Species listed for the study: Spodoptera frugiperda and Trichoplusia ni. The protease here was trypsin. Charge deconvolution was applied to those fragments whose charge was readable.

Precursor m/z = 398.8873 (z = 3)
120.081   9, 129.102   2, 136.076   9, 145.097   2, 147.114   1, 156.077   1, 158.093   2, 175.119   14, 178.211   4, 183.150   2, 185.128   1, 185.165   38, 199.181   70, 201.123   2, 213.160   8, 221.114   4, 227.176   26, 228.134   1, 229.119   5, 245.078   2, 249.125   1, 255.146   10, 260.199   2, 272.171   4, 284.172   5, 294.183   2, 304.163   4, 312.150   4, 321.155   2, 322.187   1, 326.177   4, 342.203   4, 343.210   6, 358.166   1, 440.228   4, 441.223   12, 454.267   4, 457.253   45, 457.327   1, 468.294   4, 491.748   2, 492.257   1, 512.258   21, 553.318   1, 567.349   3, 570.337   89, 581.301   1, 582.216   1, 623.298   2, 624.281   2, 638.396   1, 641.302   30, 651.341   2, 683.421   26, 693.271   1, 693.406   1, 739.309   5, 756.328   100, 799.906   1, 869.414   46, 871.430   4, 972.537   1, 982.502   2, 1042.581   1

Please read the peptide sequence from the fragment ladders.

Precursor: m/z 398.8873; charge: 3+; neutral mass: 1193.640 Da.

y series (read from the C-terminus; start 19.018, water plus a proton):
y1 175.119: +156.101 = R
y2 304.163: +129.044 = E
y3 441.223: +137.060 = H
y4 512.258: +71.035 = A
y5 641.302: +129.044 = E
y6 756.328: +115.026 = D
y7 869.414: +113.086 = L/I
y8 982.502: +113.088 = L/I
Gap between the last y ion and the whole peptide (MH+): 212.15 = maybe L/I + V; order not shown

Result: [212.15]LLDEAHER, incomplete where a mass is shown. Leu and Ile weigh the same, so both are written L.

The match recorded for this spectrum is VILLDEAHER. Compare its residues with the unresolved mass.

VI accounts for the 212.15 gap (calc. 212.152).
The whole peptide comes to 1193.640 Da, against 1193.640 measured.

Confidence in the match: secure
Matched peaks: y6 756.33, internal IL-CO 199.18, y7 869.41, a2 185.17, y5 641.30, internal IL 227.18, y4 512.26, y1 175.12, y3 441.22, b2 213.16, y6-NH3 739.31, internal LD 229.12, y2 304.16, y3^2 221.11, internal LLD 342.20, y5-H2O^2 312.15, internal DE 245.08, y1-NH3 158.09, y8 982.50, y5^2 321.16, internal LD-CO 201.12, y8^2 491.75, y5-H2O 623.30, y5-NH3 624.28